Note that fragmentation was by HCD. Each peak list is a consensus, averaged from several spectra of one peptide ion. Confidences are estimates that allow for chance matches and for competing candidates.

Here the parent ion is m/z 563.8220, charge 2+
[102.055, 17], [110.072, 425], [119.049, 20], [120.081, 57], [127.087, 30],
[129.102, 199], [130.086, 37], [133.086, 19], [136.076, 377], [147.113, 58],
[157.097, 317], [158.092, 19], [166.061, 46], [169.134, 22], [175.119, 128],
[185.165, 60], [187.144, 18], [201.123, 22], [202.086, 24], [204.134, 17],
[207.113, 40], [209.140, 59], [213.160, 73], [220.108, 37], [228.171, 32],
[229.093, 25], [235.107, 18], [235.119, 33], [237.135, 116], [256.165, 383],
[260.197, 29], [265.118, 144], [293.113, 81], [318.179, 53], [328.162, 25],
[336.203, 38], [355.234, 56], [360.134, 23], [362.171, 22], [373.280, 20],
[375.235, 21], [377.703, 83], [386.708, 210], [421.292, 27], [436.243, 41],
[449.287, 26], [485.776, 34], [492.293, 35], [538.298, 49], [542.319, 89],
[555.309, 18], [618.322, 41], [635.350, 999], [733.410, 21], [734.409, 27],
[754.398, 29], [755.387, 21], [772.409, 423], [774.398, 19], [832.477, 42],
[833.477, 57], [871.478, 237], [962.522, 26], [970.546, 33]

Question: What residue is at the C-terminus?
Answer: R = arginine.

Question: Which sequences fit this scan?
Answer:
- (carb)-LVVHPYTVR, probability 0.99

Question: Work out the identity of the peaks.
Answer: 110.07 = H immonium; 129.10 = a1; 136.08 = Y immonium; 157.10 = b1; 158.09 = y1-NH3; 175.12 = y1; 201.12 = int TV; 209.14 = int VH-CO; 228.17 = a2; 235.12 = int HP; 237.14 = int VH; 256.17 = b2; 265.12 = int YT; 318.18 = y5^2+; 336.20 = int VVH; 355.23 = b3; 362.17 = int PYT; 375.24 = y3; 377.70 = y6-H2O^2+; 386.71 = y6^2+; 436.24 = y7^2+; 485.78 = y8^2+; 492.29 = b4; 538.30 = y4; 555.31 = prec-NH3^2+; 618.32 = y5-NH3; 635.35 = y5; 754.40 = y6-H2O; 755.39 = y6-NH3; 772.41 = y6; 871.48 = y7; 970.55 = y8

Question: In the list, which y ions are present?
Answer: y1, y3, y4, y5, y6, y7 and y8.